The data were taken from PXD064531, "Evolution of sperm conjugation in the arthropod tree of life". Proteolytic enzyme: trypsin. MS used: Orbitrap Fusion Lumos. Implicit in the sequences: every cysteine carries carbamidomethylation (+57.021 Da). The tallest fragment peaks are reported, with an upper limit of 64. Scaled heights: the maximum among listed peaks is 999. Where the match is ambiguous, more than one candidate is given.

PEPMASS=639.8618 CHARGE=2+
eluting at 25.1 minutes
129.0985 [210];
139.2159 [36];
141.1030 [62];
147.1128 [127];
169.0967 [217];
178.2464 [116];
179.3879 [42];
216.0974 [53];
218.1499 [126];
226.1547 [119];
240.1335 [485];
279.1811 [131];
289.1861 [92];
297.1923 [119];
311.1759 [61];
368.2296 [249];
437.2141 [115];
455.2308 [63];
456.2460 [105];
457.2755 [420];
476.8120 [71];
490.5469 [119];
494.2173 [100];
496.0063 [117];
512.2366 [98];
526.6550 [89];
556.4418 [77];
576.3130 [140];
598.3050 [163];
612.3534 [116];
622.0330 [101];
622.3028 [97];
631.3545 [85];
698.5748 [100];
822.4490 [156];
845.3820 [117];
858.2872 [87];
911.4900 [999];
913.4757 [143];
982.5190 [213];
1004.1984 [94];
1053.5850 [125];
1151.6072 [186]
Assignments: y1 +K at 147.11; y2 +A at 218.15; y3 +A at 289.19; y5 +PA at 457.28; y10 at 911.49; y10^2 at 456.25; y11 +A at 982.52; y12 +A at 1053.59; b2 +KP at 226.15; b3 +A at 297.19; b4 +A at 368.23; b9 at 822.45; b3-H2O at 279.18; precursor-NH3^2 at 631.35; int. PA-CO at 141.10; int. PA at 169.10; int. SQ at 216.10; int. PAA at 240.13
Candidate peptides:
#1 KPAAPAASQPAAAK [near certain]
Modifications: none | Theoretical neutral mass: 1277.7092 Da | Precursor mass error: -0.1 ppm | Intensity explained: 59% | Bond coverage: 7 of 13 | Order taken from the database: K1-P2, P5-Q9, P10-A11